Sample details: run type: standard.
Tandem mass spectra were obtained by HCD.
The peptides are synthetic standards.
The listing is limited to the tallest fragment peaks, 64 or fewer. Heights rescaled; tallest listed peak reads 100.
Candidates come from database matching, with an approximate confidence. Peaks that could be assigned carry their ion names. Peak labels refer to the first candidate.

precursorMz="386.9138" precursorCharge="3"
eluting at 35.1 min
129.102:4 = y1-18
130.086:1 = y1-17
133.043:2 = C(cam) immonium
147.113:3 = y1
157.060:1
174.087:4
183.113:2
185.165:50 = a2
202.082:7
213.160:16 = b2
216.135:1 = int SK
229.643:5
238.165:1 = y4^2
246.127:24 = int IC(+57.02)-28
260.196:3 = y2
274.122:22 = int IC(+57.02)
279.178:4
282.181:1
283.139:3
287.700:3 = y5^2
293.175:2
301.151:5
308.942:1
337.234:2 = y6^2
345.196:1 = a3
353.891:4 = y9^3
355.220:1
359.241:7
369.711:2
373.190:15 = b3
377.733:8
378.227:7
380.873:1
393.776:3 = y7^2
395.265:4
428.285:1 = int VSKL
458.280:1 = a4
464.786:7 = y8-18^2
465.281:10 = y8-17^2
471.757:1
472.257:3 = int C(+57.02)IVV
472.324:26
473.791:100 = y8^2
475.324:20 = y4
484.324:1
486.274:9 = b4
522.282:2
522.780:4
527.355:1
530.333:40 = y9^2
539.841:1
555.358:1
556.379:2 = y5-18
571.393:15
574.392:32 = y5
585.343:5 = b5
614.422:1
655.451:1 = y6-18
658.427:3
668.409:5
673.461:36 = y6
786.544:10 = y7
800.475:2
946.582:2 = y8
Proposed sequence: VIC(+57.02)IVVSKLK
Est. probability: 0.99
Formula: C53H99N13O13S | Error: -0.9 ppm | Explained intensity: 77% | Bonds covered: 8 of 9 | Observed mass: 1157.720 Da | Order taken from the database: S7-K8